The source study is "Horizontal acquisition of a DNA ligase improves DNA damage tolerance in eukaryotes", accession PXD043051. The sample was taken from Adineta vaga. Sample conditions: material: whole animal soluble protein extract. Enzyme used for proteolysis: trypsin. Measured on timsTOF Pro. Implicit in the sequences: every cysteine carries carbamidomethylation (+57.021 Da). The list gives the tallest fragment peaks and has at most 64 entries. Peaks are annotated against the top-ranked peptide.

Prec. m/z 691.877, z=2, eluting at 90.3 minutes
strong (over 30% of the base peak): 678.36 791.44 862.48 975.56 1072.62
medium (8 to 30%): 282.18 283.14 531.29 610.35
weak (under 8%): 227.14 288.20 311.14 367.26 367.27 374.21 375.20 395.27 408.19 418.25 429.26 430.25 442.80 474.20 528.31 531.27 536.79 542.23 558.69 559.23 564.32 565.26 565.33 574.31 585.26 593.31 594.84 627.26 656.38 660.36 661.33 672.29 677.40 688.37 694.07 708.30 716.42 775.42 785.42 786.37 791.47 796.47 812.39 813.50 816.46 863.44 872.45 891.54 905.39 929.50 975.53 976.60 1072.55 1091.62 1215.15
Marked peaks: 282.18 (internal-PLA), 283.14 (a2), 288.20 (y2), 311.14 (b2), 375.20 (internal-IFN), 395.27 (internal-PLAI), 408.19 (b3), 531.29 (y4), 574.31 (b5-H2O), 610.35 (y10++), 656.38 (internal-PLAIFN), 661.33 (y5-NH3), 678.36 (y5), 791.44 (y6), 862.48 (y7), 975.56 (y8), 1072.62 (y9)
Hits:
- YFPLAIFNELR [0.99]
Modifications: none; Molecular formula: C68H99N15O16; Monoisotopic mass: 1381.7394 Da; Matched intensity: 79%; Cleavages seen: 8 of 10